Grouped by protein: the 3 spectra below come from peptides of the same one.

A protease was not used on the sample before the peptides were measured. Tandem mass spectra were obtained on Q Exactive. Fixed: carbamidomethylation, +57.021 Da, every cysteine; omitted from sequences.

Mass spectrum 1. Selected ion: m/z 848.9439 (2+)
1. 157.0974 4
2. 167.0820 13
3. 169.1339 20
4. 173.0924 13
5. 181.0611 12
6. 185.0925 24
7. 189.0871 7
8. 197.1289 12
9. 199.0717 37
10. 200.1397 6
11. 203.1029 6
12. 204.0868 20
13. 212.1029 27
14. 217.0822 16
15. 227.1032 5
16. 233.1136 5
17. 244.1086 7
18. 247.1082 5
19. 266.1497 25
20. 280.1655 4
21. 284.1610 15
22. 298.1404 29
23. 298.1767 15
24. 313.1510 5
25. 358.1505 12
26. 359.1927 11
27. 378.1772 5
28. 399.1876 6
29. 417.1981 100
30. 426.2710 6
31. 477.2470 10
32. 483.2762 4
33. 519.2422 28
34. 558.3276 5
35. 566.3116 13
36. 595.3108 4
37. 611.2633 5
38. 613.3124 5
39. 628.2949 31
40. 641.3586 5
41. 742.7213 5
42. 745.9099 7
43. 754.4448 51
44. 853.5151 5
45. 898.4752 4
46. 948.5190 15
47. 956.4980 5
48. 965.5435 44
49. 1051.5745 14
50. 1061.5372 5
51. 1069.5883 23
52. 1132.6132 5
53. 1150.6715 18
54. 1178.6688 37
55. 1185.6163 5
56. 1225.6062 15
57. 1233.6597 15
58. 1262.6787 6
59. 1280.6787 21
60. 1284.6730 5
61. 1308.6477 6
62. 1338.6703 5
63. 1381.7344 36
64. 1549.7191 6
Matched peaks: 233.1136 y2, 417.1981 y4, 628.2949 y6, 1185.6163 y11, 1284.6730 y12, 1381.7344 y13, 217.0822 b2, 613.3124 b6, 956.4980 b9, 1069.5883 b10, 1280.6787 b12, 399.1876 y4-H2O, 611.2633 y6-NH3, 199.0717 b2-H2O, 298.1404 b3-H2O, 595.3108 b6-H2O, 1051.5745 b10-H2O, 1262.6787 b12-H2O, 189.0871 a2, 266.1497 internal-SVP-H2O, 280.1655 internal-PVT-H2O, 284.1610 internal-SVP, 298.1767 internal-PVT, 426.2710 internal-PVTK, 641.3586 internal-PVTKTN
Sequence: ESVPVTKTNLPNPSVD 99%

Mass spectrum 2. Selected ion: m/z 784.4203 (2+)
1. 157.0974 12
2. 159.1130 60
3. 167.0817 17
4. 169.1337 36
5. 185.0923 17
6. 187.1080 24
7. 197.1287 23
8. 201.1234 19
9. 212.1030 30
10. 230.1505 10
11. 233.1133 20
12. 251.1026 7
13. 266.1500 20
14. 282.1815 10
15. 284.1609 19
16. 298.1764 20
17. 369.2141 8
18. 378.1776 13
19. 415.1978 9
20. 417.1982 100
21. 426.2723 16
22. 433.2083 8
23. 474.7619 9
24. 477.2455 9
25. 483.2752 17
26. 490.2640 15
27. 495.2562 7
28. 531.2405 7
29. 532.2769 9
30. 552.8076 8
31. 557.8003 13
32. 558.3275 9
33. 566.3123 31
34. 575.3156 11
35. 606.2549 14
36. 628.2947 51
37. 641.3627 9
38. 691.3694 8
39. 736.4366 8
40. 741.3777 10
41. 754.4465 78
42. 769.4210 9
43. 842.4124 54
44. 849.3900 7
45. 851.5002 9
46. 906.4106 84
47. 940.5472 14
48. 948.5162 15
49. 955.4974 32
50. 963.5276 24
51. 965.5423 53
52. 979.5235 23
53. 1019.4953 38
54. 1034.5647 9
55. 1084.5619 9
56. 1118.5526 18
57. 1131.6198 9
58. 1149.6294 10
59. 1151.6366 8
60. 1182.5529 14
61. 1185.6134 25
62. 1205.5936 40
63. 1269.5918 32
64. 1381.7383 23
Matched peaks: 233.1133 y2, 417.1982 y4, 531.2405 y5, 628.2947 y6, 741.3777 y7, 1084.5619 y10, 1185.6134 y11, 1381.7383 y13, 691.3694 y13++, 187.1080 b2, 284.1609 b3, 940.5472 b9, 1151.6366 b11, 266.1500 b3-H2O, 159.1130 a2, 298.1764 internal-PVT, 426.2723 internal-PVTK, 495.2562 internal-PNPSV, 641.3627 internal-PVTKTN
Sequence: SVPVTKTNLPNPSVD 99%

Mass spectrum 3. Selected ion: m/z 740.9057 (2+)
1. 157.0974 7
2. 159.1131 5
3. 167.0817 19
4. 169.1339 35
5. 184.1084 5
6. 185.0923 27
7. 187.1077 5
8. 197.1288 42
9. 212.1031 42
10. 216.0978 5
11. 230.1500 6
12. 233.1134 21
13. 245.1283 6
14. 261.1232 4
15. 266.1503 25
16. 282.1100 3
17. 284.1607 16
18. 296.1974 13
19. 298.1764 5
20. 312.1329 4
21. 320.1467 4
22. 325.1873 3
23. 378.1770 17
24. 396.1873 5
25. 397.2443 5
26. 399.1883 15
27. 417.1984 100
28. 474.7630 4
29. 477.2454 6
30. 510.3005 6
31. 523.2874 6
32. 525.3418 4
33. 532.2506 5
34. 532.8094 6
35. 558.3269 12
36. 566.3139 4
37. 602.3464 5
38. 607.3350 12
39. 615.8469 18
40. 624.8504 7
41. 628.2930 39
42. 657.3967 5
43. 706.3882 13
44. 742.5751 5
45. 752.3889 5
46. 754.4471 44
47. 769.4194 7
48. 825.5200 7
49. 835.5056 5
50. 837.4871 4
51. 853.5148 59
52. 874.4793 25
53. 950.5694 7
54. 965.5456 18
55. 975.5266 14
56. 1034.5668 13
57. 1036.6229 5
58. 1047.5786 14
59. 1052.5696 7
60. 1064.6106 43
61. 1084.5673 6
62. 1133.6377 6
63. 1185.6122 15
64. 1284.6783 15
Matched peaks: 233.1134 y2, 320.1467 y3, 417.1984 y4, 628.2930 y6, 1084.5673 y10, 1185.6122 y11, 1284.6783 y12, 197.1288 b2, 296.1974 b3, 397.2443 b4, 525.3418 b5, 853.5148 b8, 950.5694 b9, 1064.6106 b10, 532.8094 b10++, 624.8504 b12++, 399.1883 y4-H2O, 835.5056 b8-H2O, 1047.5786 b10-NH3, 615.8469 b12-H2O++, 169.1339 a2, 825.5200 a8, 1036.6229 a10, 157.0974 internal-PS-CO, 159.1131 internal-SV-CO, 167.0817 internal-PS-H2O, 184.1084 internal-PN-CO, 185.0923 internal-PS, 187.1077 internal-SV, 212.1031 internal-PN, 216.0978 internal-TN, 230.1500 internal-TK, 266.1503 internal-PSV-H2O, 284.1607 internal-PSV, 298.1764 internal-PVT, 325.1873 internal-NLP, 396.1873 internal-PNPS
Sequence: VPVTKTNLPNPSVD 99%

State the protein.
Polyamine-transporting ATPase 13A3 (Atp13a3, Q5XF89, Mus musculus).

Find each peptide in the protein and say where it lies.
ESVPVTKTNLPNPSVD (321-336), SVPVTKTNLPNPSVD (322-336), VPVTKTNLPNPSVD (323-336).

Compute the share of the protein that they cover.
Together they cover 16 out of 1219 residues (1%).